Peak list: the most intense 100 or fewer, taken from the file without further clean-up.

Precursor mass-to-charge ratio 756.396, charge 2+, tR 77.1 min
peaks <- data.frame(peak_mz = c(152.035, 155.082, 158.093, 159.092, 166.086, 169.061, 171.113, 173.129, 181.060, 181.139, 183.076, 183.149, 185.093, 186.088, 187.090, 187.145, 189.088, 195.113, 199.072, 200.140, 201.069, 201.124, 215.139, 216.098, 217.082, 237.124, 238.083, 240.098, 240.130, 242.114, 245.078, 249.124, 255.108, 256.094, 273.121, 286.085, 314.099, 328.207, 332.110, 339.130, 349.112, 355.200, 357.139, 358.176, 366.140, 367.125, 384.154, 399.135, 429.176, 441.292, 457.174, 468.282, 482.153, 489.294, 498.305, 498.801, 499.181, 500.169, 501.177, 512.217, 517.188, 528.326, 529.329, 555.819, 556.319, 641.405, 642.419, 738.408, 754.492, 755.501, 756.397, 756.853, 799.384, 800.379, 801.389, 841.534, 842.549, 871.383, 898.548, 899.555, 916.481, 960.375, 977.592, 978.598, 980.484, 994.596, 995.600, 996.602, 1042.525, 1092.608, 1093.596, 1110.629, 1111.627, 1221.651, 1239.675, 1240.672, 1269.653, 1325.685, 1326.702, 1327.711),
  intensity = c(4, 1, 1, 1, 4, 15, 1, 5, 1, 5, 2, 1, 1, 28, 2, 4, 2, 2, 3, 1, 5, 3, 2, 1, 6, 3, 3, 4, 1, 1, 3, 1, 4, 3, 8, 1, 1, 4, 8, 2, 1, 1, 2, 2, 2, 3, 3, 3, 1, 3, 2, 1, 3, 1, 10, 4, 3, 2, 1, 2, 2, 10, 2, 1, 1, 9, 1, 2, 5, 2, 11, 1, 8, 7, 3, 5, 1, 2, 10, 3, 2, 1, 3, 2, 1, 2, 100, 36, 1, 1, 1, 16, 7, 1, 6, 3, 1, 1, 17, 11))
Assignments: 181.139 is y1 | 328.207 is y2 | 441.292 is y3 | 528.326 is y4 | 641.405 is y5 | 754.492 is y6 | 841.534 is y7 | 898.548 is y8 | 995.600 is y9 | 498.305 is y9++ | 1110.629 is y10 | 555.819 is y10++ | 1239.675 is y11 | 1326.702 is y12 | 186.088 is b2 | 273.121 is b3 | 517.188 is b5 | 871.383 is b9 | 977.592 is y9-H2O | 489.294 is y9-H2O++ | 1092.608 is y10-H2O | 1093.596 is y10-NH3 | 1221.651 is y11-H2O | 169.061 is b2-NH3 | 255.108 is b3-H2O | 256.094 is b3-NH3 | 384.154 is b4-H2O | 499.181 is b5-H2O | 500.169 is b5-NH3 | 158.093 is a2 | 756.397 is precursor++ | 155.082 is int. PG | 173.129 is int. SL-CO | 189.088 is int. SE-CO | 199.072 is int. SE-H2O | 201.124 is int. SL | 216.098 is int. QS | 217.082 is int. SE | 242.114 is int. PGS | 245.078 is int. ED | 314.099 is int. SED-H2O | 332.110 is int. SED | 355.200 is int. PGSL | 357.139 is int. DPGS | 468.282 is int. PGSLL | 187.090 is b2 isotope | 501.177 is b5-NH3 isotope | 529.329 is y4 isotope | 556.319 is y10++ isotope | 755.501 is y6 isotope | 899.555 is y8 isotope | 978.598 is y9-H2O isotope | 996.602 is y9 isotope | 1111.627 is y10 isotope | 1240.672 is y11 isotope | 1327.711 is y12 isotope
Candidates:
1) GQSEDPGSLLSLFR[Label:13C(6)], probability 0.99
Mods: a heavy SILAC label on R14 | Chemical formula: C59[13C]6H104N18O23 | Backbone bonds with an ion: 12 of 13 | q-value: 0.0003 | Measured neutral mass: 1510.777 Da | Residues the ladder does not order: G1-Q2

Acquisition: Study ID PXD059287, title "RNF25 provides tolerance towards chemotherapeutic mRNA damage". Sample from Homo sapiens. Conditions of this sample: strain: HAP1; material: cells; dose: 5 µM; time: 4 hours; extract: diGly (ubiquitin remnant) peptide enrichment. Digestion protease: trypsin. Fragment spectra were generated by HCD and measured on Q Exactive Plus.